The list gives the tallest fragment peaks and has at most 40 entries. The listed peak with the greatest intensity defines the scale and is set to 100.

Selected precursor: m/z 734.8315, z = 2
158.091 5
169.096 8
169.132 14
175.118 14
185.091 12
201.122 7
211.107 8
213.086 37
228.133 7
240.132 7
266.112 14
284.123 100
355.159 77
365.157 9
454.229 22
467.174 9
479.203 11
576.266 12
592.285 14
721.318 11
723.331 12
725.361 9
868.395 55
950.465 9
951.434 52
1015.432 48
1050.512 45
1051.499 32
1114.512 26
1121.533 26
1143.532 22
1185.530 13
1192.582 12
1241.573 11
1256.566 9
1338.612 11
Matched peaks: 175.118 (y1), 365.157 (y3), 479.203 (y4), 592.285 (y5), 721.318 (y6), 868.395 (y7), 1015.432 (y8), 1114.512 (y9), 1185.530 (y10), 1256.566 (y11), 213.086 (b2), 284.123 (b3), 355.159 (b4), 454.229 (b5), 158.091 (y1-NH3), 951.434 (y8-CH4SO), 1121.533 (y10-CH4SO), 266.112 (b3-H2O), 185.091 (a2), 169.096 (int(PA)), 228.133 (int(IN)), 240.132 (int(PAA))
Putative peptide: DPAAVM[Oxidation]FEINSCR (0.99)
Modified residues: oxidation on M6
Bond coverage: 10 of 12
Precursor neutral mass: 1467.648 Da

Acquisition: Digestion protease: trypsin. The mass spectrometer used for acquisition was Q Exactive.